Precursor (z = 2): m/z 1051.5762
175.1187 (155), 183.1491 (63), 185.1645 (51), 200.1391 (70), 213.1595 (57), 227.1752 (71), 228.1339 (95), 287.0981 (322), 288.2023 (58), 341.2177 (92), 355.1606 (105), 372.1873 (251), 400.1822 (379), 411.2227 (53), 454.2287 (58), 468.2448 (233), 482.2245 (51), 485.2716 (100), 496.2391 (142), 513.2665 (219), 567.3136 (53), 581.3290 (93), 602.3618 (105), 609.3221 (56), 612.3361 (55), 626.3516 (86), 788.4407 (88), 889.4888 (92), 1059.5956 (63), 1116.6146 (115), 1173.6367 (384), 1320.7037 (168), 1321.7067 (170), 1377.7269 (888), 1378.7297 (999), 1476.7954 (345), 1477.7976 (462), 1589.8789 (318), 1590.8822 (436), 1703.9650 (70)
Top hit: GDNLILVGFGGGLTWGSAVIR - almost certain
Mods: none; Molecular formula: C96H152N26O27; Theoretical neutral mass: 2101.1320 Da; Bonds covered: 14 of 20; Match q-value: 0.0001; Source protein: Beta-ketoacyl-[acyl-carrier-protein] synthase III (fabH, A3DDZ1); Observed mass: 2101.138 Da
Annotation:
y1 175.1187
internal LV-CO 185.1645
internal NL-CO 200.1391
internal LV 213.1595
internal LI 227.1752
internal NL 228.1339
b3 287.0981
y2 288.2023
internal NLI 341.2177
a4 372.1873
b4 400.1822
a5 485.2716
b5-NH3 496.2391
b5 513.2665
y6 602.3618
b6-NH3 609.3221
b6 626.3516
y7 788.4407
y8 889.4888
y10 1059.5956
y11 1116.6146
y12 1173.6367
y13 1320.7037
y13 isotope 1321.7067
y14 1377.7269
y14 isotope 1378.7297
y15 1476.7954
y15 isotope 1477.7976
y16 1589.8789
y16 isotope 1590.8822

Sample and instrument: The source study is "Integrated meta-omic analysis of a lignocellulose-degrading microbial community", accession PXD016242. Recorded for this sample: organism: SEM1b microbial consortium (Ruminiclostridium thermocellum, Coprothermobacter proteolyticus, Methanothermobacter thermautotrophicus and others); material: cells from culture; medium: spruce cellulose medium; time: 13 h. The enzyme used for digestion was trypsin. Mass spectrometer: Q Exactive. Fragmentation method: HCD.